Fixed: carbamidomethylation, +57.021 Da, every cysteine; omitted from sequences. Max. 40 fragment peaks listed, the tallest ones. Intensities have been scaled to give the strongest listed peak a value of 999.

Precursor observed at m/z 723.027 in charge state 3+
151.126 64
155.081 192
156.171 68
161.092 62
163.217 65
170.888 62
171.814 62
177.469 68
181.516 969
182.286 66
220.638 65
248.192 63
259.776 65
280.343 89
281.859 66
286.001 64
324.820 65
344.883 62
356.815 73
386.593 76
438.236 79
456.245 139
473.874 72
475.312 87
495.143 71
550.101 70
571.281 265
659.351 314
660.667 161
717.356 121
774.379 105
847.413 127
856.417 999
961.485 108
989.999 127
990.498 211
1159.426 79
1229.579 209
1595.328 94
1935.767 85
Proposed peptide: TSGPLPEGAKPASEADPTWQK
Confidence: 90%
Modified residues: none
Elemental formula: C95H147N25O33
Calculated monoisotopic mass: 2166.0593 Da
Intensity explained: 47%
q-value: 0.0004
Source protein: Gfo/Idh/MocA-like oxidoreductase N-terminal domain-containing protein (CHLRE_01g023300v5, A0A2K3E697)
Location: 296-316
Residues whose order the peaks leave open: T1-S2, P4-L5, P6-K10, P11-A15, P17-K21
Explained peaks:
151.126 64 unassigned
155.081 192 internal-GP
156.171 68 unassigned
161.092 62 a2
163.217 65 unassigned
170.888 62 unassigned
171.814 62 unassigned
177.469 68 unassigned
181.516 969 unassigned
182.286 66 unassigned
220.638 65 unassigned
248.192 63 unassigned
259.776 65 unassigned
280.343 89 unassigned
281.859 66 unassigned
286.001 64 unassigned
324.820 65 unassigned
344.883 62 unassigned
356.815 73 unassigned
386.593 76 unassigned
438.236 79 b5-H2O
456.245 139 b5
473.874 72 unassigned
475.312 87 unassigned
495.143 71 unassigned
550.101 70 unassigned
571.281 265 unassigned
659.351 314 y5
660.667 161 unassigned
717.356 121 parent-NH3+++
774.379 105 y6
847.413 127 y16-H2O++
856.417 999 y16++
961.485 108 y18++
989.999 127 y19++
990.498 211 y19++ isotope
1159.426 79 unassigned
1229.579 209 y11
1595.328 94 unassigned
1935.767 85 unassigned

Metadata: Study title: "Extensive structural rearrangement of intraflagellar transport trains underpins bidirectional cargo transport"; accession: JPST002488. The material is from Chlamydomonas reinhardtii. Conditions of this sample: strain: CC-4422 (dhc1b-3, mt+); genotype: dhc1b-3 temperature-sensitive dynein-2 heavy chain mutant; material: cilia; treatment: 34 °C for 10 hours, in situ DSSO cross-linking; medium: Tris-acetate-phosphate (TAP); extract: DSSO cross-linked peptides, size exclusion chromatography fraction; fraction: SEC C4. The peptides result from digestion with trypsin. Instrument = Orbitrap Eclipse.